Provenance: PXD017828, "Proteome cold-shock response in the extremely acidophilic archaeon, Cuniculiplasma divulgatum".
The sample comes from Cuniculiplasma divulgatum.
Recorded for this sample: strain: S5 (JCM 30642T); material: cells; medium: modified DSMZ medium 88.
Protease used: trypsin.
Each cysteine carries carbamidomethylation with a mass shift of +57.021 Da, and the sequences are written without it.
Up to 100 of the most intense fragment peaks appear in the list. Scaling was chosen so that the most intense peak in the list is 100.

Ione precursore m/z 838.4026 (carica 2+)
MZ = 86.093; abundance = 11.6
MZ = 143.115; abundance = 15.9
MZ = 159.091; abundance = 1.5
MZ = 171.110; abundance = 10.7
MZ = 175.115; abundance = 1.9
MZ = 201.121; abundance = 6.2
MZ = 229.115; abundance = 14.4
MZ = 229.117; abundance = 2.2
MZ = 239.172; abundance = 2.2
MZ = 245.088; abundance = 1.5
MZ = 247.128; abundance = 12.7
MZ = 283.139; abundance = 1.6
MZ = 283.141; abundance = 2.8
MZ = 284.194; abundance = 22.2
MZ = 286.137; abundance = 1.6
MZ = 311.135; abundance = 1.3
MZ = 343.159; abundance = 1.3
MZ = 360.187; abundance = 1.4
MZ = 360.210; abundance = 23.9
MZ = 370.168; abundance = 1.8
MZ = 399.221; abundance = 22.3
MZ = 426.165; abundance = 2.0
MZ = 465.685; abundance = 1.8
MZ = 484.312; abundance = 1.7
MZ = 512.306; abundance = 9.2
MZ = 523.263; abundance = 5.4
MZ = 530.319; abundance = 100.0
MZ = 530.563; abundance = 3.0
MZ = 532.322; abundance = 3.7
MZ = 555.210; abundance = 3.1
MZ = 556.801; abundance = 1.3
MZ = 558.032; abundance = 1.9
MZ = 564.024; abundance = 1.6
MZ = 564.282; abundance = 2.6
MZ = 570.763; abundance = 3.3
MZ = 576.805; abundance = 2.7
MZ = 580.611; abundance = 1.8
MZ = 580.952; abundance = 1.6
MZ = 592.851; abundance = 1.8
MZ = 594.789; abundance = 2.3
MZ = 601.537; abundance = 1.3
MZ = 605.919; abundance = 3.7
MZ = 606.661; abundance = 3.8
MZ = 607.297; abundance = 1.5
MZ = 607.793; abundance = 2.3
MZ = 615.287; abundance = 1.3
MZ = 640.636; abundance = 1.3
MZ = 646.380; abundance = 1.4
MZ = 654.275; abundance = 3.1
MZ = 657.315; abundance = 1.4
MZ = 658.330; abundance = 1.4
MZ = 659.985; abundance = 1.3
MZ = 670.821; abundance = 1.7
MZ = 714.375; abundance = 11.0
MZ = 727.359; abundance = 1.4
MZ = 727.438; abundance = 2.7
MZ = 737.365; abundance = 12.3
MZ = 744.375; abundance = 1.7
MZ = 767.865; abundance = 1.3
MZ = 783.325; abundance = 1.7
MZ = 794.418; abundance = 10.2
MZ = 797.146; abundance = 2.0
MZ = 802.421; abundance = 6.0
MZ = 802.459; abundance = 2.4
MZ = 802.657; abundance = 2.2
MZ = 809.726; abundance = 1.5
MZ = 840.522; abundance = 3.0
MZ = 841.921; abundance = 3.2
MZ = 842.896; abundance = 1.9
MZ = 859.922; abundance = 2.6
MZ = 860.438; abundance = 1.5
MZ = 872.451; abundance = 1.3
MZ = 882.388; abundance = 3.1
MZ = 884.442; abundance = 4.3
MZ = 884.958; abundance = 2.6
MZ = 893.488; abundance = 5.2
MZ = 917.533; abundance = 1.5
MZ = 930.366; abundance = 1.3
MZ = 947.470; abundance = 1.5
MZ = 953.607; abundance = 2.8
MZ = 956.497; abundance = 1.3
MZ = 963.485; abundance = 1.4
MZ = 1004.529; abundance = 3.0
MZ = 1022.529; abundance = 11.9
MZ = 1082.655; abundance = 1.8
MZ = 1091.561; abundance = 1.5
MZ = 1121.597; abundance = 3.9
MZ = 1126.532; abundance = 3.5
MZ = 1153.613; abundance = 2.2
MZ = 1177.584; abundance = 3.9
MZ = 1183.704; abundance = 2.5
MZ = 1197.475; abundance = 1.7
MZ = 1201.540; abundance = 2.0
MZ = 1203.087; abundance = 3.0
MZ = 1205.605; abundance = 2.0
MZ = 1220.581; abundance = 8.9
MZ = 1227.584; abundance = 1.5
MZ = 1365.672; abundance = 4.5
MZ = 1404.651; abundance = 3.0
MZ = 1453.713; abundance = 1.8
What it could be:
1. YFDEVEVGTIYANR (fairly high)
Mass error: +1.0 ppm
Protein's organism: Cuniculiplasma divulgatum
Measured neutral mass: 1674.791 Da
What each peak is: [(523.263, "y(4)"), (794.418, "y(7)"), (893.488, "y(8)"), (1022.529, "y(9)"), (1121.597, "y(10)"), (1365.672, "y(12)"), (311.135, "b(2)"), (426.165, "b(3)"), (555.210, "b(4)"), (654.275, "b(5)"), (783.325, "b(6)"), (882.388, "b(7)"), (1004.529, "y(9)-H2O"), (283.141, "a(2)")]